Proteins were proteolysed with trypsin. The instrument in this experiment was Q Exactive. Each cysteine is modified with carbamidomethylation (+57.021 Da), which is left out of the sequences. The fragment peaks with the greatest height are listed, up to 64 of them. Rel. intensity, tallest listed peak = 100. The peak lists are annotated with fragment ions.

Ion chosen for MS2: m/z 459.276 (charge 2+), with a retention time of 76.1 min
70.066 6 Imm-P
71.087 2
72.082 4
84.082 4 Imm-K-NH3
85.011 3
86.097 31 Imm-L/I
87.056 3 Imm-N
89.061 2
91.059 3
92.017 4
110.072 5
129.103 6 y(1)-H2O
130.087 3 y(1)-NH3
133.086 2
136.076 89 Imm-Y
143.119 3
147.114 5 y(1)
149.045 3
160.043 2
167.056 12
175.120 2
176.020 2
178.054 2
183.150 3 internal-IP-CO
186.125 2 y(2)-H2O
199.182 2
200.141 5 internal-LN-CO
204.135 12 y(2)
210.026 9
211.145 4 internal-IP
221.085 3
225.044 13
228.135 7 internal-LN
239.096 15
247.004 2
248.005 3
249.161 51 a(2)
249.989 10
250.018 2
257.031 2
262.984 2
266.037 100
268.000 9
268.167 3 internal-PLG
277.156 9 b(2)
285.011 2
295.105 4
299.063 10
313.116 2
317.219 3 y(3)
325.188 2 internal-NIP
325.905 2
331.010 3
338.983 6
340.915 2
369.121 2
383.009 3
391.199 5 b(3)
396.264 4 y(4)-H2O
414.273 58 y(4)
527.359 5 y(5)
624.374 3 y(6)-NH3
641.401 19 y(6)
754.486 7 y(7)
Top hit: YLNIPLGK (prob. 0.98)
Chemical formula: C44H72N10O11
Explained intensity: 58%
Backbone bonds with an ion: 7 of 7
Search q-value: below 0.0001
Residues whose order the peaks leave open: none